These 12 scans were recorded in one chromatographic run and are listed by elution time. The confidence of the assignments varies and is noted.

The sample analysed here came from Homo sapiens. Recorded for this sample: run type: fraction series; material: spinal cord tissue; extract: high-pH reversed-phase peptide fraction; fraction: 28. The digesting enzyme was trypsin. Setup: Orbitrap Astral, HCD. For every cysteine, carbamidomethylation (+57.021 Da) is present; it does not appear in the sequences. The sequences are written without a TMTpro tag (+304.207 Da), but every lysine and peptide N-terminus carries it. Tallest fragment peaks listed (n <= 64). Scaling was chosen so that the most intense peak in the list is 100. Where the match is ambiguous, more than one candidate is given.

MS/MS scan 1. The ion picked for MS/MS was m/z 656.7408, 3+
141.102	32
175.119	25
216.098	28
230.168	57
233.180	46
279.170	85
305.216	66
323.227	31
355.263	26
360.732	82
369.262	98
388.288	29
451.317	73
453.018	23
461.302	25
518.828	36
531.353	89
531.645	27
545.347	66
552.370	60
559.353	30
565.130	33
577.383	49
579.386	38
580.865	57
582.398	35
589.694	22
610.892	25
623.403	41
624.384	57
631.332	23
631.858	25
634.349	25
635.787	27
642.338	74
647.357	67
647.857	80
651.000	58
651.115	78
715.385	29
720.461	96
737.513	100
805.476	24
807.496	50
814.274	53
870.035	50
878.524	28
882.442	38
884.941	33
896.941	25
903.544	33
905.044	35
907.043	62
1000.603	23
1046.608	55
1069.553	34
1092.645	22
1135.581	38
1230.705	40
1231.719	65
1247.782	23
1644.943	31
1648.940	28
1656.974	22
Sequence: KPSPAASPATK via the M+1 peak
Assignment confidence: 99%
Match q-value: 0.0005; Neutral mass: 1967.201 Da (M+1 peak)
Assignments: 451.317: y1, 552.370: y2, 623.403: y3, 720.461: y4, 360.732: y4^2, 807.496: y5, 878.524: y6, 1046.608: y8, 1230.705: y10, 737.513: b1, 369.262: b1^2, 461.302: b3^2, 545.347: b5^2, 580.865: b6^2, 1247.782: b7, 624.384: b7^2, 305.216: tag ion, 1231.719: y10 iso1

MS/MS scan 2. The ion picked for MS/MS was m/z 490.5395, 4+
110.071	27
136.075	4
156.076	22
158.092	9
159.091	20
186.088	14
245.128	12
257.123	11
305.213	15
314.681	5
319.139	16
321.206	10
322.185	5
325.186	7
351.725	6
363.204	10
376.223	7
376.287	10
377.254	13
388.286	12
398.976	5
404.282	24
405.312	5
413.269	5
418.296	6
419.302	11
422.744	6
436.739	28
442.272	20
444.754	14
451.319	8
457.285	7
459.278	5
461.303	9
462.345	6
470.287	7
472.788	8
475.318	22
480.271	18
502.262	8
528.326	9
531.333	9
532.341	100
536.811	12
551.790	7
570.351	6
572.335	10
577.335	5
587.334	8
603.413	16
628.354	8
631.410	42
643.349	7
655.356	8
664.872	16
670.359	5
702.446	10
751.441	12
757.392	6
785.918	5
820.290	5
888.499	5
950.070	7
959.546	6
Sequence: VAGVANALAHKYH
Assignment confidence: 99%
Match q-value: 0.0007; Neutral mass: 1958.129 Da
Assignments: 156.076: y1, 319.139: y2, 751.441: y3, 376.223: y3^2, 888.499: y4, 444.754: y4^2, 959.546: y5, 480.271: y5^2, 536.811: y6^2, 572.335: y7^2, 664.872: y9^2, 404.282: b1, 475.318: b2, 532.341: b3, 631.410: b4, 702.446: b5, 376.287: a1, 603.413: a4, 158.092: int. AN-CO, 186.088: int. AN, 257.123: int. ANA, 322.185: int. LAH, 110.071: imm. H, 136.075: imm. Y, 305.213: tag ion

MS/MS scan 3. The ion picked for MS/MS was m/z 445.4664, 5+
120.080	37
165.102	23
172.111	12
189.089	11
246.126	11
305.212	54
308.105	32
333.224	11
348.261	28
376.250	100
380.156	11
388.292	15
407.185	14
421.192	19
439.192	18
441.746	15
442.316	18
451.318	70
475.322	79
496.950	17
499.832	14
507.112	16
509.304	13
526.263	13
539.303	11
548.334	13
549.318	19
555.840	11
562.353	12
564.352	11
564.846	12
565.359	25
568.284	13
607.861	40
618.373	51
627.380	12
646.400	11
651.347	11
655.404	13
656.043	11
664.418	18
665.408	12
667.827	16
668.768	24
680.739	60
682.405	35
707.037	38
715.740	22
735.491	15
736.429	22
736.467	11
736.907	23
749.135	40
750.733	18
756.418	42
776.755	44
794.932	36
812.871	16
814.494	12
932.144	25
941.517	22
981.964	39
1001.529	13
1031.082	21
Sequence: AVLFCLSEDKK via the M+1 peak
Assignment confidence: 99%
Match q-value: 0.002; Neutral mass: 2222.296 Da (M+1 peak)
Assignments: 451.318: y1, 442.316: y2^2, 499.832: y3^2, 564.352: y4^2, 607.861: y5^2, 664.418: y6^2, 376.250: b1, 475.322: b2, 555.840: y4-NH3^2, 655.404: y6-H2O^2, 348.261: a1, 421.192: int. LFC, 120.080: imm. F

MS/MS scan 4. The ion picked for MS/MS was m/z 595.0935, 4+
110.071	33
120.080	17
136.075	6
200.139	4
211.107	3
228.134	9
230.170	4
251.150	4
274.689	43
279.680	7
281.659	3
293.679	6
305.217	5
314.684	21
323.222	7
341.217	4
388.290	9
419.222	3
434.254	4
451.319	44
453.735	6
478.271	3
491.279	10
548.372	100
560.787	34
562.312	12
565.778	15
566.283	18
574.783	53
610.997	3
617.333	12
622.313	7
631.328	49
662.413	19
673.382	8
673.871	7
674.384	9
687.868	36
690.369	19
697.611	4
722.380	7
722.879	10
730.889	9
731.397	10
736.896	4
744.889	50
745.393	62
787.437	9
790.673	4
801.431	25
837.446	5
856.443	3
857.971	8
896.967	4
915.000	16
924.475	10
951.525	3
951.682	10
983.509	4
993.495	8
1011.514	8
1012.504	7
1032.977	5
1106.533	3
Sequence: EGAQFSSHLINLLNPK via the M+1 peak
Assignment confidence: 99%
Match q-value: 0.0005; Neutral mass: 2376.345 Da (M+1 peak)
Assignments: 451.319: y1, 548.372: y2, 274.689: y2^2, 662.413: y3, 434.254: b1, 491.279: b2, 562.312: b3, 690.369: b4, 837.446: b5, 924.475: b6, 1011.514: b7, 574.783: b8^2, 631.328: b9^2, 687.868: b10^2, 744.889: b11^2, 801.431: b12^2, 857.971: b13^2, 915.000: b14^2, 993.495: b7-H2O, 565.778: b8-H2O^2, 622.313: b9-H2O^2, 983.509: a7, 200.139: int. IN-CO, 228.134: int. IN, 251.150: int. HL, 341.217: int. LIN, 110.071: imm. H, 120.080: imm. F, 566.283: b8-H2O^2 iso1, 745.393: b11^2 iso1

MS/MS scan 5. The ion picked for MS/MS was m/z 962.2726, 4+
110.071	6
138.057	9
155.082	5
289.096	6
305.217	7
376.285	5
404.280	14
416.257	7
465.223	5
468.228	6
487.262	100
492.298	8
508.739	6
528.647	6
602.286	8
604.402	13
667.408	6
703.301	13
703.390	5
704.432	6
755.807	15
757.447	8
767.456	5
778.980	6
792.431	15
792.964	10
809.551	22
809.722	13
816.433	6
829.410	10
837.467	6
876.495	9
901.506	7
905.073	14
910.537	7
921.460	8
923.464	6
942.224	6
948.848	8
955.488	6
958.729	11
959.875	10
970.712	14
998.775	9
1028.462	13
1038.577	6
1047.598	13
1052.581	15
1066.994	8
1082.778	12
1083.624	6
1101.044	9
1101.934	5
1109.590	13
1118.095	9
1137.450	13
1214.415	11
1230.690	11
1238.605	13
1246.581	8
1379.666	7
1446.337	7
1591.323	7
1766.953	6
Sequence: VLSVCSSNKPAIVEAGGMQALGLHLTDPSQR via the M+2 peak
Assignment confidence: 60%
Neutral mass: 3845.061 Da (M+2 peak)
Assignments: 487.262: y4, 602.286: y5, 816.433: y7, 404.280: b1, 604.402: b3, 876.495: b11^2, 1038.577: b14-NH3^2, 376.285: a1, 110.071: imm. H

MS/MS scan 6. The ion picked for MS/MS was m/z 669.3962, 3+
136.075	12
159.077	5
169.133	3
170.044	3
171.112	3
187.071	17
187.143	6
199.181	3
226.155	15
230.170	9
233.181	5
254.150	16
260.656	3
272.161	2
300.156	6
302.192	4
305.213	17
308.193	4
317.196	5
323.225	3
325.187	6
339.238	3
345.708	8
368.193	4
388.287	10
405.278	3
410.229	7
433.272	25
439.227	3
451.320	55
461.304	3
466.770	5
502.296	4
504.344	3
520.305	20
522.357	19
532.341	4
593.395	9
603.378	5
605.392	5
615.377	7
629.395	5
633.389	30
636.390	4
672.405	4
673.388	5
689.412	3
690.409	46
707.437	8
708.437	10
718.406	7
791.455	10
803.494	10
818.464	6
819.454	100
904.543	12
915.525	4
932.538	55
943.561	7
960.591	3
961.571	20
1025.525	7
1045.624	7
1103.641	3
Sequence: QSLGELIGTLN(-nh3)AAK
Assignment confidence: 45%
Neutral mass: 2005.167 Da
Assignments: 451.320: y1, 522.357: y2, 593.395: y3, 345.708: y4^2, 803.494: y5, 904.543: y6, 961.571: y7, 433.272: b1, 520.305: b2, 633.389: b3, 690.409: b4, 819.454: b5, 932.538: b6, 1045.624: b7, 504.344: y2-H2O, 943.561: y7-H2O, 502.296: b2-H2O, 615.377: b3-H2O, 672.405: b4-H2O, 673.388: b4-NH3, 405.278: a1, 605.392: a3, 791.455: a5, 159.077: int. GT, 171.112: int. LG, 187.071: int. GE, 254.150: int. IGT-H2O, 272.161: int. IGT, 300.156: int. LGE, 305.213: tag ion

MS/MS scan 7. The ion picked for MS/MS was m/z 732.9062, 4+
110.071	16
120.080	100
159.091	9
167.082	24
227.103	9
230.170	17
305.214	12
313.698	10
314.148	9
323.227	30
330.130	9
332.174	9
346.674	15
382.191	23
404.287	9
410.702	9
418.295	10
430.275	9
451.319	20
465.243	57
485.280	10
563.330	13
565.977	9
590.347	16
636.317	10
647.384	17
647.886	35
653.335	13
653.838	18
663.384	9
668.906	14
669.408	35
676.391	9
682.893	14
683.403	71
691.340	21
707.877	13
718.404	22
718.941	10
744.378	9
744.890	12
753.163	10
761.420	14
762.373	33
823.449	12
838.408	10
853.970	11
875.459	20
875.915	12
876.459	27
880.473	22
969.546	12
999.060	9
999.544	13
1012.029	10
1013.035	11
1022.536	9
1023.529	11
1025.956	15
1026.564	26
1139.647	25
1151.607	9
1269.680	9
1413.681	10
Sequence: GM(ox)GSGQLQNLGAAVAILGGPGTVQGVVR via the M+1 peak
Assignment confidence: 60%
Neutral mass: 2927.596 Da (M+1 peak)
Assignments: 430.275: y4, 969.546: y10, 485.280: y10^2, 1026.564: y11, 1139.647: y12, 653.335: b4, 838.408: b6, 305.214: tag ion

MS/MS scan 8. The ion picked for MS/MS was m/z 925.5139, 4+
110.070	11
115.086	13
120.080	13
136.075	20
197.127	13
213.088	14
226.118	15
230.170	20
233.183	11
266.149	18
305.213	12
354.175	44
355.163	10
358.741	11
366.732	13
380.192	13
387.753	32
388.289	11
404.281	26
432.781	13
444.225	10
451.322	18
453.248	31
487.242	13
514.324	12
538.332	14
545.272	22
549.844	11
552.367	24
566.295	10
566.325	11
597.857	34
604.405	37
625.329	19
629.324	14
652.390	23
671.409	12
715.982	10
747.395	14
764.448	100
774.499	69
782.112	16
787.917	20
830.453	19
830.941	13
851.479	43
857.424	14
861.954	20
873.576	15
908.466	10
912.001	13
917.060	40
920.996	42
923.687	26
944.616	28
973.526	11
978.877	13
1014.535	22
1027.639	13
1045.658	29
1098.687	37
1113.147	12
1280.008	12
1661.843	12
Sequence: VTVLGVATAPQQVLSNGVPVSNFTYSPDTK via the M+1 peak
Assignment confidence: 85%
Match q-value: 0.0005; Neutral mass: 3698.026 Da (M+1 peak)
Assignments: 451.322: y1, 552.367: y2, 764.448: y4, 851.479: y5, 1014.535: y6, 908.466: y14^2, 404.281: b1, 604.405: b3, 774.499: b5, 873.576: b6, 944.616: b7, 1045.658: b8, 1027.639: b8-H2O, 1098.687: b9-H2O, 920.996: precursor-NH3^4, 197.127: int. VP, 213.088: int. PD, 226.118: int. PQ, 354.175: int. PQQ, 453.248: int. PQQV, 545.272: int. PVSNF, 120.080: imm. F, 136.075: imm. Y, 305.213: tag ion

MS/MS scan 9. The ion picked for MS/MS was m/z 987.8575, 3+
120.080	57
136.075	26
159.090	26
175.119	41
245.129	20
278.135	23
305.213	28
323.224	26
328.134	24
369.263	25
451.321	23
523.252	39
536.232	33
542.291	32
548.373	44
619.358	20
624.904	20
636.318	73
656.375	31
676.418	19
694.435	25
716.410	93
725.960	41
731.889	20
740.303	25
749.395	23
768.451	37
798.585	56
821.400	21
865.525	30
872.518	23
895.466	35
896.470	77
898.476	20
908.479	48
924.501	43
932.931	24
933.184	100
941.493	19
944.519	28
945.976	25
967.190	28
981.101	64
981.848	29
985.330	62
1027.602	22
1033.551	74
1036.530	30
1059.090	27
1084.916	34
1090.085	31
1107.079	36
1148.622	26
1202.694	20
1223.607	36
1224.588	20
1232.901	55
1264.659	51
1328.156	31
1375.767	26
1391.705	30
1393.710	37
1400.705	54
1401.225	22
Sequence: ESDLFPTSTSLSPFYLRPPSFLR
Assignment confidence: 90%
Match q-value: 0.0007; Neutral mass: 2960.551 Da
Assignments: 175.119: y1, 619.358: y5, 716.410: y6, 872.518: y7, 1033.551: y18^2, 1107.079: y19^2, 1264.659: y22^2, 636.318: b3, 749.395: b4, 896.470: b5, 1375.767: y11-NH3, 731.889: y12-NH3^2, 981.848: precursor-H2O^3, 120.080: imm. F, 136.075: imm. Y, 305.213: tag ion

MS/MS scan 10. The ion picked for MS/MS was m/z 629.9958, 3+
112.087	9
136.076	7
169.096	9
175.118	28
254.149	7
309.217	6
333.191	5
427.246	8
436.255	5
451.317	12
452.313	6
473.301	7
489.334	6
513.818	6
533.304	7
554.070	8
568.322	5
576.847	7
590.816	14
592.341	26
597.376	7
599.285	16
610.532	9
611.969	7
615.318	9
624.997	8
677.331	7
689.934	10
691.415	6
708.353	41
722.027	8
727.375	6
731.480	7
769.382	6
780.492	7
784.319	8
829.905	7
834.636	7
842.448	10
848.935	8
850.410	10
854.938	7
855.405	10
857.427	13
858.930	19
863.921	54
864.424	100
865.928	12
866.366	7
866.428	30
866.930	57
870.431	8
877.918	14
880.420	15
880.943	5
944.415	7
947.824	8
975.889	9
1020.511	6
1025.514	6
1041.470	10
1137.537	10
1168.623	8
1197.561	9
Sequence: MVGVPAALDMMLTGR and a sodium ion in place of a proton (+21.982 Da), position not fixed by the fragments
Assignment confidence: 90%
Neutral mass: 1886.966 Da
Assignments: 175.118: y1, 333.191: y3, 708.353: y6, 1197.561: y11, 599.285: y11^2, 677.331: y13^2, 436.255: b1, 592.341: b3, 691.415: b4, 112.087: imm. R-NH3

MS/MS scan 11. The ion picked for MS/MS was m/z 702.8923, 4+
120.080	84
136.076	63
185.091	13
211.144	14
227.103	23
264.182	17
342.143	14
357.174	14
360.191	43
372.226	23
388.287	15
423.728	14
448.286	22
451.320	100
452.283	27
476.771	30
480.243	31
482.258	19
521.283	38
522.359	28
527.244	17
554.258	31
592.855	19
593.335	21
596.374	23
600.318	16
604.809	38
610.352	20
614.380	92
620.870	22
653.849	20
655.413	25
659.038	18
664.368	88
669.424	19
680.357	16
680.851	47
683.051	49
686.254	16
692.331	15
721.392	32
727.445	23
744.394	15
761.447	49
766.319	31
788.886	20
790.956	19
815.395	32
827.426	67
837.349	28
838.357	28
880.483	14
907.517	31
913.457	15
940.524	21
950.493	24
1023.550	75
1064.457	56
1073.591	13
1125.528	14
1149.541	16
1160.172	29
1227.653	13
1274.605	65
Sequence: FPDYLTVSPPIGDLQVFYK via the M+1 peak
Assignment confidence: 90%
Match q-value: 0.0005; Neutral mass: 2807.540 Da (M+1 peak)
Assignments: 451.320: y1, 614.380: y2, 761.447: y3, 790.956: y11^2, 452.283: b1, 664.368: b3, 827.426: b4, 940.524: b5, 1227.653: b8, 596.374: y2-H2O, 1023.550: b6-H2O, 357.174: int. DLQ, 480.243: int. PPIGD, 120.080: imm. F, 136.076: imm. Y

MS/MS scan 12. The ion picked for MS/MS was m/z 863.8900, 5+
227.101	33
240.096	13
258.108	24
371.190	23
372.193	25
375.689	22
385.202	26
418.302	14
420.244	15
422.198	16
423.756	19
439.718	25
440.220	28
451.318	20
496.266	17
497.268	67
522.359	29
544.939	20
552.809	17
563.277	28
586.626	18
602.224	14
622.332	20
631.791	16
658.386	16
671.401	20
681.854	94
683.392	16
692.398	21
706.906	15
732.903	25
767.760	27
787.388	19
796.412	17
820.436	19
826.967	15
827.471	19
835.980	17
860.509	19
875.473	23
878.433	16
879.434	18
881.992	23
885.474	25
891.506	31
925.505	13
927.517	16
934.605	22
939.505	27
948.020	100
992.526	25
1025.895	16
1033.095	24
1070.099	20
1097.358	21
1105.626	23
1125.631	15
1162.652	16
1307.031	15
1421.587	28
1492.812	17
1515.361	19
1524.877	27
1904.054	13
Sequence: IAELEMGLLHLQQNIEIPEISLPIHPMITNVAK via the M+2 peak
Assignment confidence: 65%
Neutral mass: 4314.414 Da (M+2 peak)
Assignments: 451.318: y1, 522.359: y2, 418.302: b1, 860.509: b5, 1524.877: b11, 826.967: b12^2, 948.020: b14^2, 1125.631: b17^2, 1904.054: y31-H2O^2, 881.992: b13-H2O^2, 939.505: b14-NH3^2, 827.471: b12^2 iso1